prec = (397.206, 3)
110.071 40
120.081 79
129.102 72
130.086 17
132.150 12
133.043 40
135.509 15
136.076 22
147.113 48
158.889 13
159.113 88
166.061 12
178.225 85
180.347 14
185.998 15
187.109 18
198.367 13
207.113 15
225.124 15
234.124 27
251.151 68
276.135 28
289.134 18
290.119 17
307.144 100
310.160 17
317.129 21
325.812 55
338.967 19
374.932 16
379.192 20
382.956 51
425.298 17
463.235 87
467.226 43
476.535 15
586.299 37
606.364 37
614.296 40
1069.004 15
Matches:
1) LHTDFIGVC(cam)K (0.99)
Modified residues: carbamidomethylation on C9 | Calculated mass: 1188.5961 Da | Bond coverage: 6 of 9 | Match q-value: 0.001 | Species: Plasmodium berghei | Order not shown by the fragments: L1-H2, T3-D4, G7-V8
Labelled peaks: 307.144 y(2)+ | 463.235 y(4)+ | 120.081 Imm-F | 129.102 y(1)-H2O+ | 251.151 b(2)+ | 147.113 y(1)+ | 467.226 b(4)+ | 110.071 Imm-H | 614.296 b(5)+ | 133.043 Imm-C(cam) | 586.299 a(5)+ | 317.129 internal GVC(cam) | 289.134 y(2)-H2O+ | 130.086 y(1)-NH3+ | 290.119 y(2)-NH3+

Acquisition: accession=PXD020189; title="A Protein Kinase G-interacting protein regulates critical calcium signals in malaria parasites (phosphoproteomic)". In terms of species, the sample is from Plasmodium berghei ANKA. Enzyme: trypsin. Spectra were acquired on Orbitrap Fusion Lumos.